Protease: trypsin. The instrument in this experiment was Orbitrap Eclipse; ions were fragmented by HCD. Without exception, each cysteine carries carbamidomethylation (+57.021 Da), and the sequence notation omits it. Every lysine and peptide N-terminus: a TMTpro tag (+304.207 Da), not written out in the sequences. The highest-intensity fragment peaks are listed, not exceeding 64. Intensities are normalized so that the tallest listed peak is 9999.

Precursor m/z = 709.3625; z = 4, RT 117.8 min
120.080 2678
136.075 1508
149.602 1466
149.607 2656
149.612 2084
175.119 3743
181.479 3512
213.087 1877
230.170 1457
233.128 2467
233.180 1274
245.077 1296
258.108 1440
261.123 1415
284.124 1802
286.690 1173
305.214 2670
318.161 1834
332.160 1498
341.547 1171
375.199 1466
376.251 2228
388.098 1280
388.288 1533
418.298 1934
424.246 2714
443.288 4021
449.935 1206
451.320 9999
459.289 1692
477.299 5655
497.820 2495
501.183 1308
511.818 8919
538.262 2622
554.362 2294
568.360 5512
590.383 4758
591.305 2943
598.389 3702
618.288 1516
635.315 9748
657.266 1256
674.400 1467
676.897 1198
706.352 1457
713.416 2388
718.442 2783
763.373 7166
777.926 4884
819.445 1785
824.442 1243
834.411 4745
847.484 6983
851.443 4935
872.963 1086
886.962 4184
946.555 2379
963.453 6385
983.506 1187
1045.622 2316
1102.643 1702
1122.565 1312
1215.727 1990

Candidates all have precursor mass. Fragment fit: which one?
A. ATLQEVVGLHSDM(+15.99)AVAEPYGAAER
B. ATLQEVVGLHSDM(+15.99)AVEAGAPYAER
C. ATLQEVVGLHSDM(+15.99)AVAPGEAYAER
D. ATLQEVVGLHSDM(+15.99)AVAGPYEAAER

Option B: ATLQEVVGLHSDM(+15.99)AVEAGAPYAER. Matched b and y ions stand at 17 for A, 22 for B, 17 for C and 16 for D.

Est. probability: 0.99
Ions assigned:
136.075,imm Y
175.119,y1
258.108,int(QE)
261.123,y4-NH3++
305.214,intact tag
318.161,y5++
332.160,int(APY)
375.199,y3
376.251,b1
459.289,b2-H2O
477.299,b2
538.262,y4
590.383,b3
618.288,y5-NH3
635.315,y5
676.897,b10++
706.352,y6
718.442,b4
763.373,y7
777.926,b12++
834.411,y8
847.484,b5
851.443,b13++
886.962,b14++
946.555,b6
963.453,y9
1045.622,b7
1102.643,b8
1215.727,b9